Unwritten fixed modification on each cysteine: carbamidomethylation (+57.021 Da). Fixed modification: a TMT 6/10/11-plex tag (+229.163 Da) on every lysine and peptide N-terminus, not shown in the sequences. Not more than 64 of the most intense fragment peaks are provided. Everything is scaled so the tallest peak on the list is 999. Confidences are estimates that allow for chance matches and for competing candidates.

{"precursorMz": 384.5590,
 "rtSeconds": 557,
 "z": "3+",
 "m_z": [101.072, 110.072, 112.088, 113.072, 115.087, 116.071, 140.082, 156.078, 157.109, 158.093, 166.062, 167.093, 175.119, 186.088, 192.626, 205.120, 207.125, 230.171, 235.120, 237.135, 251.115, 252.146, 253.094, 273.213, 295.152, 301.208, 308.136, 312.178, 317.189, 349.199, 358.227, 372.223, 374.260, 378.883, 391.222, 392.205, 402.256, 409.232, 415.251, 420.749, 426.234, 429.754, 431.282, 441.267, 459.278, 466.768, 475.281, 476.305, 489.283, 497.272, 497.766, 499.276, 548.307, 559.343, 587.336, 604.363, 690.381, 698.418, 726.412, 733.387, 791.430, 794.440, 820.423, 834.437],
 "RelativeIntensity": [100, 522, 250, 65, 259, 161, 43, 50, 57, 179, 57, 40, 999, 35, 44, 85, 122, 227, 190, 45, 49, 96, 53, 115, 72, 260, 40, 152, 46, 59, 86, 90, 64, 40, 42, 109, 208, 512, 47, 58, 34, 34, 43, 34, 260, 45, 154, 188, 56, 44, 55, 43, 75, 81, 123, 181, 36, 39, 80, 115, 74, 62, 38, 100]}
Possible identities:
* ATGQRPHR [99%]
Monoisotopic mass: 1150.6522 Da; Matched intensity: 71%; Bond coverage: 7 of 7; Order taken from the database: none
Peak assignments: 175.12 is y1; 312.18 is y2; 409.23 is y3; 205.12 is y3(2+); 426.23 is y7(2+); 301.21 is b1; 402.26 is b2; 459.28 is b3; 587.34 is b4; 372.22 is b5(2+); 420.75 is b6(2+); 489.28 is b7(2+); 157.11 is y1-H2O; 158.09 is y1-NH3; 295.15 is y2-NH3; 391.22 is y3-H2O; 392.21 is y3-NH3; 548.31 is y4-NH3; 733.39 is y6-NH3; 834.44 is y7-NH3; 441.27 is b3-H2O; 726.41 is b5-NH3; 273.21 is a1; 374.26 is a2; 431.28 is a3; 559.34 is a4; 378.88 is precursor-NH3(3+); 186.09 is internal GQ; 207.13 is internal PH-CO; 235.12 is internal PH; 101.07 is imm Q; 110.07 is imm H; 112.09 is imm R-NH3; 230.17 is cleaved tag

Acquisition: Source species: Mus musculus. The enzyme used for digestion was trypsin. Analysis was carried out on Q Exactive HF.